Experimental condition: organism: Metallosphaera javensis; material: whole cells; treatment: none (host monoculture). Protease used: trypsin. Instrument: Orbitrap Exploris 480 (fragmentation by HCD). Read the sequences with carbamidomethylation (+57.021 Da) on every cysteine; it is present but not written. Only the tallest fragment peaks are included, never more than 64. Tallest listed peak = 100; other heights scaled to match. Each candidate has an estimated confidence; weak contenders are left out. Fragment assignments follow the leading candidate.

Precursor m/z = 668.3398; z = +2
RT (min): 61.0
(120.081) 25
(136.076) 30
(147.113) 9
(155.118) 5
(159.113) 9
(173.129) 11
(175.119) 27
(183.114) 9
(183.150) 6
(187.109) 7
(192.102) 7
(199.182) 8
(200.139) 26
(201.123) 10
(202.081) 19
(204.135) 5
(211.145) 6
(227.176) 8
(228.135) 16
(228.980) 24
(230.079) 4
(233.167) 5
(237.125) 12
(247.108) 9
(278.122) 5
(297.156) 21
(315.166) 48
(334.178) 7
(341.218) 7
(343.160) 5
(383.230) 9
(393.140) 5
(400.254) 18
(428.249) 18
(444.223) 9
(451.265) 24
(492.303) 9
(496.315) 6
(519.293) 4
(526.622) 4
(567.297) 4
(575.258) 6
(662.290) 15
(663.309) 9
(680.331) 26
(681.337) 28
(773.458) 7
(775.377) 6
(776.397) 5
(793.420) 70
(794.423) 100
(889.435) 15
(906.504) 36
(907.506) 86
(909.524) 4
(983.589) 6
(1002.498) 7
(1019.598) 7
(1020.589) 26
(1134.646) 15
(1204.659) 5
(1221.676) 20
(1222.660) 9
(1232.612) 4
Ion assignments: y_1 175.119, y_4 444.223, y_5 575.258, y_6 662.290, y_7 775.377, y_8 889.435, y_9 1002.498, b_2 187.109, b_3 334.178, a_2 159.113, imm(F) 120.081
ID: SVFLNLSMPGDR (prob. 0.90)
Modifications: none | Molecular formula: C58H94N16O18S | Explained intensity: 13% | Neutral mass: 1334.665 Da
Likely co-fragmented peptide: LSNLIINDYLR, 2+, precursor 667.38. Ions: b_2 201.123, b_3 315.166, b_4 428.249, y_3 451.265, y_6 793.420, y_7 906.504